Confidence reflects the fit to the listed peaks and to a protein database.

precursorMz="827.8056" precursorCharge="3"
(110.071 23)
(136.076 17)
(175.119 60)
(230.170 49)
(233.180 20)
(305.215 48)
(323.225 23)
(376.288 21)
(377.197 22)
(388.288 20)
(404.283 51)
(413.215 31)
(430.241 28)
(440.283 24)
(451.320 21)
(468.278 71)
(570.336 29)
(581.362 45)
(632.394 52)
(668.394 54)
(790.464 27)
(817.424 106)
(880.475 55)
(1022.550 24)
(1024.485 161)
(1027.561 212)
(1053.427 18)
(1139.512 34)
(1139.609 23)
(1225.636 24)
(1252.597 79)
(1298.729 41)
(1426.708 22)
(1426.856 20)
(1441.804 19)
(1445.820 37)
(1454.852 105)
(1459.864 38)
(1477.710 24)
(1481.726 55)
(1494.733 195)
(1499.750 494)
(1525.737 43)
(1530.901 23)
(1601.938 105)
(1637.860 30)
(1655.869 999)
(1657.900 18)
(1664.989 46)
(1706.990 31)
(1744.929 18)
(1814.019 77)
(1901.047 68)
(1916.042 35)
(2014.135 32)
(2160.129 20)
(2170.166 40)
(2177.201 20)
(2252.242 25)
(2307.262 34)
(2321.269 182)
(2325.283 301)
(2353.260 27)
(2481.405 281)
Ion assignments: 175.119 is y1+ +R; 377.197 is y3+ +AM; 817.424 is y7+; 1027.561 is y9+ +PI; 1459.864 is y10+ +K(+304.21); 1530.901 is y11+ +A; 1601.938 is y12+ +A; 1814.019 is y14+ +PD; 1901.047 is y15+ +S; 2014.135 is y16+ +I; 468.278 is b1+ +(+304.21)-Y; 581.362 is b2+ +I; 668.394 is b3+ +S; 880.475 is b5+ +PD; 1022.550 is b7+ +AA; 1454.852 is b8+ +K(+304.21); 1664.989 is b10+ +PI; 440.283 is a1+; 1426.856 is a8+; 2481.405 is parent+; 136.076 is immonium Y; 305.215 is whole tag
Top candidate: (+304.21)-YISPDAAK(+304.21)PIPITEAMR
Confidence: 0.99
Mods: a TMTpro tag on the N-terminus and a TMTpro tag on K8
Error: -0.3 ppm
Bonds covered: 10 of 16
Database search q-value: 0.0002
Neutral mass: 2480.395 Da
Probable co-eluting peptide: (+304.21)-VLDASWYSPGTR (2+, m/z 828.44): 430.241 is y4+; 632.394 is b3+; 790.464 is b5+; 1024.485 is y9+; 1139.512 is y10+; 1139.609 is b7+; 1252.597 is y11+

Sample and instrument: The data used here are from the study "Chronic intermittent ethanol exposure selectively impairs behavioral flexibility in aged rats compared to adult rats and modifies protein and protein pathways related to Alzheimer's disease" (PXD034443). The sample was obtained from Rattus norvegicus. Proteins were proteolysed with trypsin. These spectra were measured on Q Exactive HF.